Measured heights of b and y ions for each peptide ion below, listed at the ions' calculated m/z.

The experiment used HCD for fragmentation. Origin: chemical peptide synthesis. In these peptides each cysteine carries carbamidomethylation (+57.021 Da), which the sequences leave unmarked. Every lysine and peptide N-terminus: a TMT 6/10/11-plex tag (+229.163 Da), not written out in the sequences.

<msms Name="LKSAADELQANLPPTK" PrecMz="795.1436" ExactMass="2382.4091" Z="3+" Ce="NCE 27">
<peak_list>
<p peak_mz="287.6917" height="4" annotation="y3 2+"/>
<p peak_mz="336.2181" height="54" annotation="y4 2+"/>
<p peak_mz="376.2757" height="3" annotation="y1"/>
<p peak_mz="392.7601" height="1" annotation="y5 2+"/>
<p peak_mz="477.3234" height="2" annotation="y2"/>
<p peak_mz="522.8263" height="11" annotation="b6 2+"/>
<p peak_mz="574.3762" height="15" annotation="y3"/>
<p peak_mz="587.3476" height="9" annotation="b7 2+"/>
<p peak_mz="643.8896" height="11" annotation="b8 2+"/>
<p peak_mz="671.4290" height="100" annotation="y4"/>
<p peak_mz="707.9189" height="29" annotation="b9 2+"/>
<p peak_mz="743.4375" height="32" annotation="b10 2+"/>
<p peak_mz="763.4248" height="1" annotation="y12 2+"/>
<p peak_mz="784.5130" height="5" annotation="y5"/>
<p peak_mz="800.4590" height="78" annotation="b11 2+"/>
<p peak_mz="857.0010" height="57" annotation="b12 2+"/>
<p peak_mz="898.5559" height="5" annotation="y6"/>
<p peak_mz="969.5930" height="3" annotation="y7"/>
<p peak_mz="1044.6454" height="1" annotation="b6"/>
<p peak_mz="1173.6880" height="1" annotation="b7"/>
<p peak_mz="1286.7720" height="2" annotation="b8"/>
<p peak_mz="1712.9948" height="2" annotation="b12"/>
</peak_list>
</msms>

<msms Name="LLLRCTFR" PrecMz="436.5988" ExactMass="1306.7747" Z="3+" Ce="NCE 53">
<peak_list>
<p peak_mz="175.1190" height="53" annotation="y1"/>
<p peak_mz="292.1365" height="1" annotation="y4 2+"/>
<p peak_mz="322.1874" height="15" annotation="y2"/>
<p peak_mz="343.2543" height="100" annotation="b1"/>
<p peak_mz="363.2654" height="4" annotation="b4 2+"/>
<p peak_mz="423.2350" height="9" annotation="y3"/>
<p peak_mz="456.3383" height="37" annotation="b2"/>
<p peak_mz="483.2711" height="1" annotation="y7 2+"/>
<p peak_mz="569.4224" height="5" annotation="b3"/>
<p peak_mz="583.2657" height="8" annotation="y4"/>
</peak_list>
</msms>

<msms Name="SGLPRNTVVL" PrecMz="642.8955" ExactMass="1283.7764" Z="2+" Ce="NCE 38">
<peak_list>
<p peak_mz="132.1019" height="9" annotation="y1"/>
<p peak_mz="231.1703" height="31" annotation="y2"/>
<p peak_mz="317.2022" height="18" annotation="b1"/>
<p peak_mz="370.7345" height="38" annotation="b5 2+"/>
<p peak_mz="374.2237" height="20" annotation="b2"/>
<p peak_mz="427.7559" height="17" annotation="b6 2+"/>
<p peak_mz="478.2798" height="45" annotation="b7 2+"/>
<p peak_mz="487.3078" height="100" annotation="b3"/>
<p peak_mz="527.8140" height="87" annotation="b8 2+"/>
<p peak_mz="577.3481" height="86" annotation="b9 2+"/>
<p peak_mz="584.3605" height="4" annotation="b4"/>
<p peak_mz="701.4304" height="1" annotation="y6"/>
<p peak_mz="740.4617" height="1" annotation="b5"/>
<p peak_mz="798.4832" height="21" annotation="y7"/>
<p peak_mz="911.5673" height="5" annotation="y8"/>
<p peak_mz="955.5522" height="4" annotation="b7"/>
<p peak_mz="968.5887" height="18" annotation="y9"/>
<p peak_mz="1054.6206" height="9" annotation="b8"/>
</peak_list>
</msms>

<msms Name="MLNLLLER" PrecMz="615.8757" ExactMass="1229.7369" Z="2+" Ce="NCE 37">
<peak_list>
<p peak_mz="175.1190" height="100" annotation="y1"/>
<p peak_mz="304.1616" height="7" annotation="y2"/>
<p peak_mz="361.2107" height="33" annotation="b1"/>
<p peak_mz="417.2456" height="6" annotation="y3"/>
<p peak_mz="474.2948" height="17" annotation="b2"/>
<p peak_mz="530.3297" height="7" annotation="y4"/>
<p peak_mz="588.3377" height="61" annotation="b3"/>
<p peak_mz="643.4138" height="7" annotation="y5"/>
<p peak_mz="701.4218" height="84" annotation="b4"/>
<p peak_mz="757.4567" height="15" annotation="y6"/>
<p peak_mz="814.5058" height="63" annotation="b5"/>
<p peak_mz="870.5407" height="28" annotation="y7"/>
<p peak_mz="927.5899" height="21" annotation="b6"/>
<p peak_mz="1056.6324" height="17" annotation="b7"/>
</peak_list>
</msms>

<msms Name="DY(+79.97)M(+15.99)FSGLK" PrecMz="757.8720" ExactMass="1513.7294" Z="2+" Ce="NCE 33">
<peak_list>
<p peak_mz="345.1971" height="56" annotation="b1"/>
<p peak_mz="376.2757" height="100" annotation="y1"/>
<p peak_mz="489.3598" height="20" annotation="y2"/>
<p peak_mz="546.3813" height="49" annotation="y3"/>
<p peak_mz="588.2268" height="26" annotation="b2"/>
<p peak_mz="633.4133" height="39" annotation="y4"/>
<p peak_mz="735.2622" height="13" annotation="b3"/>
<p peak_mz="780.4817" height="30" annotation="y5"/>
<p peak_mz="882.3306" height="8" annotation="b4"/>
<p peak_mz="927.5171" height="5" annotation="y6"/>
<p peak_mz="969.3627" height="3" annotation="b5"/>
<p peak_mz="1026.3842" height="5" annotation="b6"/>
<p peak_mz="1139.4681" height="16" annotation="b7"/>
<p peak_mz="1170.5468" height="7" annotation="y7"/>
</peak_list>
</msms>

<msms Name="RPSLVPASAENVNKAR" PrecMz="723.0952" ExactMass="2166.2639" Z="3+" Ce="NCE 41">
<peak_list>
<p peak_mz="175.1190" height="77" annotation="y1"/>
<p peak_mz="246.1561" height="9" annotation="y2"/>
<p peak_mz="285.6817" height="12" annotation="b3 2+"/>
<p peak_mz="302.2106" height="6" annotation="y3 2+"/>
<p peak_mz="342.2237" height="16" annotation="b4 2+"/>
<p peak_mz="359.2321" height="8" annotation="y4 2+"/>
<p peak_mz="386.2713" height="100" annotation="b1"/>
<p peak_mz="391.7579" height="26" annotation="b5 2+"/>
<p peak_mz="408.7663" height="9" annotation="y5 2+"/>
<p peak_mz="440.2843" height="26" annotation="b6 2+"/>
<p peak_mz="465.7878" height="44" annotation="y6 2+"/>
<p peak_mz="475.8029" height="29" annotation="b7 2+"/>
<p peak_mz="519.3189" height="31" annotation="b8 2+"/>
<p peak_mz="530.3090" height="8" annotation="y7 2+"/>
<p peak_mz="554.8375" height="18" annotation="b9 2+"/>
<p peak_mz="565.8276" height="4" annotation="y8 2+"/>
<p peak_mz="570.3561" height="7" annotation="b3"/>
<p peak_mz="603.4139" height="7" annotation="y3"/>
<p peak_mz="609.3436" height="9" annotation="y9 2+"/>
<p peak_mz="619.3588" height="34" annotation="b10 2+"/>
<p peak_mz="644.8622" height="7" annotation="y10 2+"/>
<p peak_mz="676.3802" height="23" annotation="b11 2+"/>
<p peak_mz="683.4402" height="28" annotation="b4"/>
<p peak_mz="693.3885" height="65" annotation="y11 2+"/>
<p peak_mz="725.9144" height="5" annotation="b12 2+"/>
<p peak_mz="742.9228" height="8" annotation="y12 2+"/>
<p peak_mz="782.5086" height="39" annotation="b5"/>
<p peak_mz="816.5253" height="11" annotation="y5"/>
<p peak_mz="891.5072" height="10" annotation="y15 2+"/>
<p peak_mz="930.5682" height="22" annotation="y6"/>
<p peak_mz="950.5984" height="4" annotation="b7"/>
<p peak_mz="961.5648" height="9" annotation="b14 2+"/>
<p peak_mz="1059.6108" height="13" annotation="y7"/>
<p peak_mz="1130.6479" height="8" annotation="y8"/>
<p peak_mz="1217.6799" height="10" annotation="y9"/>
<p peak_mz="1237.7102" height="7" annotation="b10"/>
<p peak_mz="1288.7170" height="10" annotation="y10"/>
<p peak_mz="1385.7699" height="45" annotation="y11"/>
</peak_list>
</msms>

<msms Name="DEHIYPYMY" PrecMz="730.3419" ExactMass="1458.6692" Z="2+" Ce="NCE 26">
<peak_list>
<p peak_mz="182.0812" height="1" annotation="y1"/>
<p peak_mz="313.1216" height="10" annotation="y2"/>
<p peak_mz="345.1971" height="2" annotation="b1"/>
<p peak_mz="362.6950" height="9" annotation="b4 2+"/>
<p peak_mz="444.2267" height="27" annotation="b5 2+"/>
<p peak_mz="474.2397" height="3" annotation="b2"/>
<p peak_mz="476.1850" height="2" annotation="y3"/>
<p peak_mz="492.7531" height="13" annotation="b6 2+"/>
<p peak_mz="573.2377" height="38" annotation="y4"/>
<p peak_mz="574.2847" height="47" annotation="b7 2+"/>
<p peak_mz="611.2986" height="20" annotation="b3"/>
<p peak_mz="639.8049" height="16" annotation="b8 2+"/>
<p peak_mz="724.3827" height="43" annotation="b4"/>
<p peak_mz="736.3011" height="12" annotation="y5"/>
<p peak_mz="887.4460" height="100" annotation="b5"/>
<p peak_mz="1147.5621" height="6" annotation="b7"/>
</peak_list>
</msms>

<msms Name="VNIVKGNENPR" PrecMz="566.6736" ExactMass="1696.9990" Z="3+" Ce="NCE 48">
<peak_list>
<p peak_mz="175.1190" height="100" annotation="y1"/>
<p peak_mz="272.1717" height="58" annotation="y2"/>
<p peak_mz="329.2386" height="47" annotation="b1"/>
<p peak_mz="386.2146" height="30" annotation="y3"/>
<p peak_mz="443.2816" height="89" annotation="b2"/>
<p peak_mz="506.8496" height="11" annotation="b5 2+"/>
<p peak_mz="515.2573" height="6" annotation="y4"/>
<p peak_mz="522.2934" height="3" annotation="y7 2+"/>
<p peak_mz="535.3604" height="6" annotation="b6 2+"/>
<p peak_mz="556.3656" height="54" annotation="b3"/>
<p peak_mz="571.8276" height="7" annotation="y8 2+"/>
<p peak_mz="592.3818" height="14" annotation="b7 2+"/>
<p peak_mz="655.4340" height="27" annotation="b4"/>
<p peak_mz="656.9031" height="10" annotation="b8 2+"/>
<p peak_mz="685.3911" height="8" annotation="y10 2+"/>
<p peak_mz="686.3217" height="21" annotation="y6"/>
<p peak_mz="1142.6479" height="3" annotation="y8"/>
</peak_list>
</msms>

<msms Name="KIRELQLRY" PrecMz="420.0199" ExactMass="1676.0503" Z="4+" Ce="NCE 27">
<peak_list>
<p peak_mz="182.0812" height="18" annotation="y1"/>
<p peak_mz="286.2093" height="23" annotation="b3 3+"/>
<p peak_mz="294.2177" height="23" annotation="b1 2+"/>
<p peak_mz="329.2235" height="45" annotation="b4 3+"/>
<p peak_mz="338.1823" height="18" annotation="y2"/>
<p peak_mz="350.7597" height="43" annotation="b2 2+"/>
<p peak_mz="366.9182" height="16" annotation="b5 3+"/>
<p peak_mz="409.6044" height="64" annotation="b6 3+"/>
<p peak_mz="447.2990" height="43" annotation="b7 3+"/>
<p peak_mz="451.2664" height="100" annotation="y3"/>
<p peak_mz="545.8220" height="18" annotation="y8 2+"/>
<p peak_mz="549.8736" height="20" annotation="b5 2+"/>
<p peak_mz="579.3250" height="100" annotation="y4"/>
<p peak_mz="613.9029" height="20" annotation="b6 2+"/>
<p peak_mz="670.4449" height="11" annotation="b7 2+"/>
<p peak_mz="692.4090" height="45" annotation="y5"/>
<p peak_mz="821.4516" height="25" annotation="y6"/>
</peak_list>
</msms>

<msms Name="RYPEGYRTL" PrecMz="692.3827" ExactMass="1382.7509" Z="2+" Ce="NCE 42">
<peak_list>
<p peak_mz="132.1019" height="11" annotation="y1"/>
<p peak_mz="233.1496" height="26" annotation="y2"/>
<p peak_mz="386.2713" height="100" annotation="b1"/>
<p peak_mz="388.2186" height="22" annotation="b4 2+"/>
<p peak_mz="389.2507" height="8" annotation="y3"/>
<p peak_mz="416.7294" height="12" annotation="b5 2+"/>
<p peak_mz="498.2610" height="14" annotation="b6 2+"/>
<p peak_mz="549.3347" height="12" annotation="b2"/>
<p peak_mz="552.3140" height="4" annotation="y4"/>
<p peak_mz="576.3116" height="26" annotation="b7 2+"/>
<p peak_mz="609.3355" height="60" annotation="y5"/>
<p peak_mz="626.8354" height="8" annotation="b8 2+"/>
<p peak_mz="738.3781" height="8" annotation="y6"/>
<p peak_mz="775.4300" height="24" annotation="b4"/>
<p peak_mz="832.4515" height="16" annotation="b5"/>
<p peak_mz="835.4308" height="45" annotation="y7"/>
<p peak_mz="995.5148" height="20" annotation="b6"/>
<p peak_mz="998.4942" height="41" annotation="y8"/>
</peak_list>
</msms>

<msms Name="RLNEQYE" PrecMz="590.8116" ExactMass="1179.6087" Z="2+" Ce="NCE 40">
<peak_list>
<p peak_mz="148.0604" height="39" annotation="y1"/>
<p peak_mz="311.1237" height="38" annotation="y2"/>
<p peak_mz="371.7241" height="85" annotation="b4 2+"/>
<p peak_mz="386.2713" height="17" annotation="b1"/>
<p peak_mz="435.7534" height="100" annotation="b5 2+"/>
<p peak_mz="499.3554" height="7" annotation="b2"/>
<p peak_mz="517.2850" height="14" annotation="b6 2+"/>
<p peak_mz="613.3983" height="12" annotation="b3"/>
<p peak_mz="742.4409" height="53" annotation="b4"/>
<p peak_mz="870.4995" height="28" annotation="b5"/>
</peak_list>
</msms>

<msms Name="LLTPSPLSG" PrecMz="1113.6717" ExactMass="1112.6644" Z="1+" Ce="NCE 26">
<peak_list>
<p peak_mz="343.2543" height="8" annotation="b1"/>
<p peak_mz="373.2082" height="6" annotation="y4"/>
<p peak_mz="456.3383" height="24" annotation="b2"/>
<p peak_mz="557.2930" height="17" annotation="y6"/>
<p peak_mz="557.3860" height="100" annotation="b3"/>
<p peak_mz="658.3406" height="10" annotation="y7"/>
<p peak_mz="741.4708" height="43" annotation="b5"/>
<p peak_mz="771.4247" height="7" annotation="y8"/>
<p peak_mz="951.6076" height="26" annotation="b7"/>
<p peak_mz="1038.6396" height="21" annotation="b8"/>
</peak_list>
</msms>

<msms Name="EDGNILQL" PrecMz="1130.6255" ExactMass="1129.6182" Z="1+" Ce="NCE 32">
<peak_list>
<p peak_mz="260.1605" height="2" annotation="y2"/>
<p peak_mz="359.2128" height="16" annotation="b1"/>
<p peak_mz="373.2445" height="2" annotation="y3"/>
<p peak_mz="474.2397" height="47" annotation="b2"/>
<p peak_mz="531.2612" height="9" annotation="b3"/>
<p peak_mz="645.3041" height="100" annotation="b4"/>
<p peak_mz="758.3882" height="85" annotation="b5"/>
<p peak_mz="871.4723" height="72" annotation="b6"/>
<p peak_mz="999.5308" height="50" annotation="b7"/>
</peak_list>
</msms>